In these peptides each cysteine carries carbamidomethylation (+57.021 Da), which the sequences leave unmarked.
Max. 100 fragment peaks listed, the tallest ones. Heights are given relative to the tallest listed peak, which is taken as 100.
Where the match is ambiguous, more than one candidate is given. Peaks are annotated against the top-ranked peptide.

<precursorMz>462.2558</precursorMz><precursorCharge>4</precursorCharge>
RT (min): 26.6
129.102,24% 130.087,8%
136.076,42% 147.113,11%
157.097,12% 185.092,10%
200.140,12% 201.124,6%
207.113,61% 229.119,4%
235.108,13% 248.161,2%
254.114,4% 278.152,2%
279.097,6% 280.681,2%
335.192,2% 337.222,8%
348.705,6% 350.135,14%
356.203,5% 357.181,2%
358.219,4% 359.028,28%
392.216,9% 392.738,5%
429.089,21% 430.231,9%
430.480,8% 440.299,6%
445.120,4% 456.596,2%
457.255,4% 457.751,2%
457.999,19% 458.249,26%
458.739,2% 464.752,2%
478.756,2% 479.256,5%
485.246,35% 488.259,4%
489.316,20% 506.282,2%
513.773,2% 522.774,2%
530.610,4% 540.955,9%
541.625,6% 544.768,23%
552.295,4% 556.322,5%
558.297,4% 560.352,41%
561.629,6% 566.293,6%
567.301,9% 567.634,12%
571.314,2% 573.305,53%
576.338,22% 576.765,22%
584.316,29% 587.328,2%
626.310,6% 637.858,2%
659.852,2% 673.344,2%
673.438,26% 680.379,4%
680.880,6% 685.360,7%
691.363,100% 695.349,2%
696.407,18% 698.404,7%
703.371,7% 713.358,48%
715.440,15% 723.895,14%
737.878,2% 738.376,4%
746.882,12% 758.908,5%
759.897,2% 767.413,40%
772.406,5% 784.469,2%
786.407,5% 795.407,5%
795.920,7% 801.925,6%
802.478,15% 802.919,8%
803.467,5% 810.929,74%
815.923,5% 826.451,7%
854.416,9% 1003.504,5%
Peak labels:
- y1 +K, 147.113
- y6^2+, 358.219
- y12^2+, 680.379
- y13^2+ +S, 723.895
- y14^2+ +S, 767.413
- y15^2+ +S, 810.929
- y15^3+, 540.955
- y16^3+ +P, 573.305
- y16^4+, 430.231
- b3^2+ +KPS, 157.097
- b9^2+, 479.256
- b10^2+ +S, 522.774
- b11^2+ +S, 566.293
- b16^3+, 567.301
- y1-H2O, 129.102
- y1-NH3, 130.087
- y2-H2O, 200.140
- y2-NH3, 201.124
- y4-NH3, 488.259
- y6-NH3, 698.404
- y10-H2O^2+, 571.314
- y14-NH3^2+, 758.908
- y15-H2O^2+, 801.925
- b8-NH3, 826.451
- b10-H2O^2+, 513.773
- prec-H2O^4+, 457.751
- prec-NH3^4+, 457.999
- y16^4+ iso1, 430.480
- prec-NH3^4+ iso1, 458.249
- b16^3+ iso1, 567.634
- y12^2+ iso1, 680.880
Candidates: {"KPSSSSLRNSSPIRMAK": "99%"}
Modifications: none
Theoretical neutral mass: 1844.9891 Da
Error: +2.7 ppm
Intensity explained: 33%
Bonds covered: 9 of 16
Measured neutral mass: 1844.994 Da
Stretches of unproven order: S6-N9, P12-A16

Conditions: The sample was taken from Homo sapiens. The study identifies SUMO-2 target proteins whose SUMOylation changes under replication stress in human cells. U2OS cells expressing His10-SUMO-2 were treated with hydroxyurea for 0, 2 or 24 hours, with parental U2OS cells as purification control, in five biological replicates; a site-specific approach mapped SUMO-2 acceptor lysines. Experimental condition: strain: U2OS; treatment: hydroxyurea; time: 2 h; extract: His10-SUMO-2 conjugate purification (denaturing). Proteins were digested with trypsin. Ions fragmented via HCD.